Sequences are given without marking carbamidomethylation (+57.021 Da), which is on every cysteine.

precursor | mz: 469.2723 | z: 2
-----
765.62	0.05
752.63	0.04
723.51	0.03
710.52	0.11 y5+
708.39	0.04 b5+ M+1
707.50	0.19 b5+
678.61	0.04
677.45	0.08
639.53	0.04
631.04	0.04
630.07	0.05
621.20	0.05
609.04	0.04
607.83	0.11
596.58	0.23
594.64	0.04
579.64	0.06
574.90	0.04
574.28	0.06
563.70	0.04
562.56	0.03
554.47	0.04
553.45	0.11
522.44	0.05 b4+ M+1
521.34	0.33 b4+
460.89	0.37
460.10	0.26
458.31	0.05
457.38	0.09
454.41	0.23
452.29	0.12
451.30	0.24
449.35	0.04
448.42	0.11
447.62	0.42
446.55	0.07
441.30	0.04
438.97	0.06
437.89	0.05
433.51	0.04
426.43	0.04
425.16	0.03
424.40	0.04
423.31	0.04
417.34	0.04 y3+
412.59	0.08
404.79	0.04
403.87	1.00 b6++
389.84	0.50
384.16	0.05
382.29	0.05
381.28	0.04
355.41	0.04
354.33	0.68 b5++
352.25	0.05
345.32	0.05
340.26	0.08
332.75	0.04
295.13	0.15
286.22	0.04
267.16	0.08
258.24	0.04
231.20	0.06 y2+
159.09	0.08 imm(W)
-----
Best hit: [Carbamyl]-AIRHWVL
Probability correct: 0.75
Measured neutral mass: 936.530 Da

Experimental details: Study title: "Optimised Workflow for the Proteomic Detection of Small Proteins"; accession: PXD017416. Sample source (organism): Bacillus subtilis subsp. subtilis str. 168. Conditions of this sample: strain: 168 trp+; material: cells; extract: Lys-C digest; method: LTQ Orbitrap Elite, CID. Fragmented by CID. MS2 resolution: low (0.5 m/z tolerance).